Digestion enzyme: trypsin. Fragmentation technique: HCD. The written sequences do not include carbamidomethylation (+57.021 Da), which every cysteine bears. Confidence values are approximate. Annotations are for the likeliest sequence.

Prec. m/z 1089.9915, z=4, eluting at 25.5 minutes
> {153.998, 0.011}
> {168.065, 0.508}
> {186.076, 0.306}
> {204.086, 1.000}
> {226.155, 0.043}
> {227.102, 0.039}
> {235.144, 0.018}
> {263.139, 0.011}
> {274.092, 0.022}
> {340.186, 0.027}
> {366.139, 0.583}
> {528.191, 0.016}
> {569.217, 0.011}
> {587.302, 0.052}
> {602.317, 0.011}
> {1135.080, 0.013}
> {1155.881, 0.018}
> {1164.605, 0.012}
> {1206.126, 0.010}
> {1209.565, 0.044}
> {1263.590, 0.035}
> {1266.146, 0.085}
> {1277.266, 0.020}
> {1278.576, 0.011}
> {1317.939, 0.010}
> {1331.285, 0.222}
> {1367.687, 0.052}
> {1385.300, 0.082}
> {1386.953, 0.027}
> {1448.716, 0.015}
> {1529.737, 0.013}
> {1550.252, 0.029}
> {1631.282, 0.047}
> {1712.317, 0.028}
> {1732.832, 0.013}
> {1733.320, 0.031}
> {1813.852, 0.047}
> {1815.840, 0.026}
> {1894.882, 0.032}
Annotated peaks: no assignments
Candidates: unassigned